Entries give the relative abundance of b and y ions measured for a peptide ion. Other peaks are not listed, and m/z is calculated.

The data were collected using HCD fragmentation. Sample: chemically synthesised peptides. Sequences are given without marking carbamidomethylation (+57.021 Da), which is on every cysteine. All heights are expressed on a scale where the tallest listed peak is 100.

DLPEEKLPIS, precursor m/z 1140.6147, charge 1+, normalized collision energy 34
<pre>
219.134:1% (y2)
229.118:4% (b2)
316.187:16% (y3)
326.171:7% (b3)
429.271:7% (y4)
455.214:11% (b4)
557.366:6% (y5)
584.256:25% (b5)
686.408:2% (y6)
712.351:15% (b6)
825.435:100% (b7)
912.504:4% (y8)
922.488:5% (b8)
1025.588:1% (y9)
1035.572:3% (b9)
</pre>

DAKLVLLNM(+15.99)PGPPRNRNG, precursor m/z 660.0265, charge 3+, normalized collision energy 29
<pre>
187.071:11% (b2)
315.166:22% (b3)
428.250:51% (b4)
482.757:8% (y9++)
527.319:15% (b5)
613.296:24% (y11++)
669.838:34% (y12++)
726.380:83% (y13++)
775.915:100% (y14++)
832.457:80% (y15++)
867.454:5% (y8)
896.504:6% (y16++)
</pre>

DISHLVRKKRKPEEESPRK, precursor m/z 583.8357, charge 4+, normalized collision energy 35
<pre>
147.113:17% (y1)
229.118:15% (b2)
475.283:1% (b8++)
487.299:2% (y4)
550.291:3% (y9++)
589.683:5% (y14+++)
616.015:2% (b15+++)
616.341:5% (y5)
627.378:11% (y15+++)
673.064:19% (y16+++)
702.075:100% (y17+++)
</pre>

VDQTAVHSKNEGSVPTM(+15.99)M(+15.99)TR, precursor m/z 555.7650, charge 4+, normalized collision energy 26
<pre>
175.119:1% (y1)
215.103:15% (b2)
276.167:1% (y2)
343.161:6% (b3)
384.673:100% (y6++)
423.202:4% (y3)
434.207:3% (y7++)
444.209:3% (b4)
451.885:3% (b13+++)
477.723:1% (y8++)
484.907:3% (b14+++)
506.234:5% (y9++)
515.246:3% (b5)
517.258:1% (b15+++)
540.775:1% (b10++)
570.237:11% (y4)
599.953:1% (b17+++)
605.297:4% (b11++)
614.314:3% (b6)
626.633:1% (y17+++)
627.776:3% (y11++)
633.807:2% (b12++)
669.319:10% (y18+++)
671.285:10% (y5)
677.323:24% (b13++)
707.661:11% (y19+++)
726.857:20% (b14++)
768.338:57% (y6)
838.405:1% (b8)
867.406:2% (y7)
</pre>

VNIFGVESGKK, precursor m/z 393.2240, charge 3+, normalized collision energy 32
<pre>
147.113:20% (y1)
166.618:1% (y3++)
210.134:8% (y4++)
214.119:94% (b2)
274.656:2% (y5++)
275.208:20% (y2)
324.190:6% (y6++)
327.203:9% (b3)
332.229:30% (y3)
352.701:13% (y7++)
419.261:87% (y4)
426.235:21% (y8++)
482.777:1% (y9++)
531.293:17% (b5)
539.798:1% (y10++)
548.304:68% (y5)
630.361:1% (b6)
647.372:17% (y6)
704.394:100% (y7)
851.462:76% (y8)
964.546:1% (y9)
</pre>

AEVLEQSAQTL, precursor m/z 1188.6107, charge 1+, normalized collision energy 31
<pre>
201.087:48% (b2)
300.155:100% (b3)
413.239:36% (b4)
542.282:39% (b5)
670.341:21% (b6)
757.373:20% (b7)
828.410:13% (b8)
</pre>

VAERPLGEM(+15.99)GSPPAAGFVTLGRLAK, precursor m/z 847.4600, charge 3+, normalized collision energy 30
<pre>
147.113:5% (y1)
171.113:3% (b2)
218.150:2% (y2)
300.155:1% (b3)
379.748:2% (y7++)
426.732:2% (b8++)
429.282:3% (y8++)
456.257:8% (b4)
500.250:7% (b9++)
502.816:2% (y9++)
528.761:5% (b10++)
531.327:2% (y10++)
544.357:11% (y5)
566.846:4% (y11++)
572.277:9% (b11++)
620.803:7% (b12++)
650.890:9% (y13++)
657.441:8% (y6)
666.393:6% (b6)
699.417:100% (y14++)
704.848:2% (b14++)
723.415:3% (b7)
740.367:5% (b15++)
742.933:2% (y15++)
758.488:26% (y7)
768.877:5% (b16++)
852.457:8% (b8)
857.557:15% (y8)
999.493:4% (b9)
1004.625:6% (y9)
1027.522:2% (b21++)
1056.514:4% (b10)
1061.647:22% (y10)
1132.684:13% (y11)
1143.546:48% (b11)
1203.721:6% (y12)
1300.774:21% (y13)
1397.826:12% (y14)
1479.726:2% (b15)
1536.748:2% (b16)
</pre>

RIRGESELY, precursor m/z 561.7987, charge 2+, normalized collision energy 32
<pre>
182.081:32% (y1)
242.161:2% (b4++)
270.192:1% (b2)
295.165:14% (y2)
306.682:22% (b5++)
350.198:6% (b6++)
414.720:100% (b7++)
426.294:4% (b3)
471.262:41% (b8++)
483.315:1% (b4)
511.240:1% (y4)
612.358:1% (b5)
697.304:1% (y6)
699.390:1% (b6)
828.432:2% (b7)
941.516:1% (b8)
966.489:4% (y8)
</pre>

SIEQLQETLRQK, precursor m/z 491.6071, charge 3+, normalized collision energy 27
<pre>
147.113:1% (y1)
201.123:12% (b2)
275.171:1% (y2)
323.206:1% (y5++)
330.166:1% (b3)
387.727:1% (y6++)
431.272:2% (y3)
451.756:4% (y7++)
458.225:1% (b4)
508.298:11% (y8++)
544.357:1% (y4)
571.309:1% (b5)
572.328:12% (y9++)
636.849:100% (y10++)
645.404:3% (y5)
693.391:3% (y11++)
699.367:1% (b6)
774.447:5% (y6)
902.505:5% (y7)
1015.589:4% (y8)
</pre>

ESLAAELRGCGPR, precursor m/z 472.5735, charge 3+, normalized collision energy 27
<pre>
175.119:1% (y1)
217.082:3% (b2)
330.166:1% (b3)
351.677:2% (y6++)
408.219:18% (y7++)
472.240:10% (b5)
472.740:41% (y8++)
508.259:95% (y9++)
543.777:100% (y10++)
546.245:2% (y5)
600.319:27% (y11++)
643.835:10% (y12++)
</pre>